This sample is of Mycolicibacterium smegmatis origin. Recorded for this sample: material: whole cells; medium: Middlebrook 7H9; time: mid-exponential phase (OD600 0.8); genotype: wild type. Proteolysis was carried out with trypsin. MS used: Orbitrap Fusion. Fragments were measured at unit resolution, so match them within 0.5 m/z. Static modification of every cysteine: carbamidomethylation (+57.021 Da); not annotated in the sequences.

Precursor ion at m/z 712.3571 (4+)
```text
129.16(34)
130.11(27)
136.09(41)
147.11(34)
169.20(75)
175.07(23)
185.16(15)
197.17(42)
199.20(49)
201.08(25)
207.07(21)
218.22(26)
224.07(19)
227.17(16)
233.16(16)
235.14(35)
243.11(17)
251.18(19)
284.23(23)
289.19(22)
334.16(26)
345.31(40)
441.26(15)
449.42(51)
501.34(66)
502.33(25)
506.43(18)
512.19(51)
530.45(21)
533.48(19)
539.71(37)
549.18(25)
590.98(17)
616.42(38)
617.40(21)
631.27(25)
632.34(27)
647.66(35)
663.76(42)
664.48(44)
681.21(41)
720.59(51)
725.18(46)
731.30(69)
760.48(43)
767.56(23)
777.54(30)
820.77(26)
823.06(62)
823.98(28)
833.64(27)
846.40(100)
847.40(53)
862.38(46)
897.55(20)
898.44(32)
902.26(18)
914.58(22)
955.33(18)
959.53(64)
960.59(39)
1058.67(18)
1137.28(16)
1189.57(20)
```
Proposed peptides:
  GSPVSFVVDGVHAHDVGQVLDDDGVAVR (90%)
Modified residues: none
Elemental formula: C123H192N36O42
Calculated mass: 2845.3995 Da
Cleavages seen: 10 of 27
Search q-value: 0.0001
Protein match: Cysteine desulfurase (csd, I7FDC2)
Species: Mycolicibacterium smegmatis
Order not fixed by the main ion series: G1-V7, V8-V11, A13-V19, G24-V25, A26-V27
Peaks accounted for: 175.07 = y1 | 345.31 = y3 | 501.34 = y5 | 251.18 = y5 2+ | 616.42 = y6 | 731.30 = y7 | 846.40 = y8 | 959.53 = y9 | 833.64 = y16 2+ | 902.26 = y17 2+ | 725.18 = y21 3+ | 224.07 = b3-H2O | 1058.67 = y10 or b21 2+ | 502.33 = y5 isotope | 847.40 = y8 isotope | 960.59 = y9 isotope